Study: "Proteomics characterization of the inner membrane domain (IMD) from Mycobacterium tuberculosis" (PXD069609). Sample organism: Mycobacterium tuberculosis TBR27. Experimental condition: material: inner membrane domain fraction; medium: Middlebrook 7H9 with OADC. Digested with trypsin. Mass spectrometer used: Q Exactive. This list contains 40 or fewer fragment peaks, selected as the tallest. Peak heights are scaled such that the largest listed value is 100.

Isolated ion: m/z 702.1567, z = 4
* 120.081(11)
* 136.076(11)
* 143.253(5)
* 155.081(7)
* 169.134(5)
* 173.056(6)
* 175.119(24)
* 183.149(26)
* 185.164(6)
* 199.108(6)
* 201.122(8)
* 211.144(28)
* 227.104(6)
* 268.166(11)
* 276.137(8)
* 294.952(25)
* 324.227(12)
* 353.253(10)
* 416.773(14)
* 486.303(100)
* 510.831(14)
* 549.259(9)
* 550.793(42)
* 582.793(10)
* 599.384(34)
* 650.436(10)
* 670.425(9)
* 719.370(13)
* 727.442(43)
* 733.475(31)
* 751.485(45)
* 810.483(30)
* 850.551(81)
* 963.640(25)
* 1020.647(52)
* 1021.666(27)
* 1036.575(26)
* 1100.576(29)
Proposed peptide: LIRPVATVLGPLLFQSPEM(ox)GALPTLR
P(correct): 90%
Other candidates: none
Mods: oxidation on M19
Formula: C129H217N33O34S
Calculated monoisotopic mass: 2804.5986 Da
Mass error: -0.3 ppm
Explained intensity: 88%
Bonds covered: 11 of 25
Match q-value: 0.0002
Protein's organism: Mycobacterium tuberculosis
What each peak is:
| m/z | ion |
|---|---|
| 486.303 | y4+ |
| 850.551 | b8+ |
| 1020.647 | b10+ |
| 751.485 | b7+ |
| 727.442 | y7+ |
| 550.793 | y10++ |
| 599.384 | y5+ |
| 733.475 | b7-H2O+ |
| 810.483 | y8-CH4SO+ |
| 1100.576 | y10+ |
| 211.144 | PL internal |
| 1021.666 | b10+ isotope |
| 183.149 | PL-CO internal |
| 1036.575 | y10-CH4SO+ |
| 963.640 | b9+ |
| 175.119 | y1+ |
| 416.773 | b8-H2O++ |
| 510.831 | b10++ |
| 324.227 | PLL internal |
| 268.166 | PVA internal |
| 120.081 | F immonium |
| 650.436 | b6+ |
| 670.425 | y6+ |
| 276.137 | FQ internal |
| 201.122 | TV internal |
| 155.081 | GP internal |
| 199.108 | PT internal |
| 227.104 | PE internal |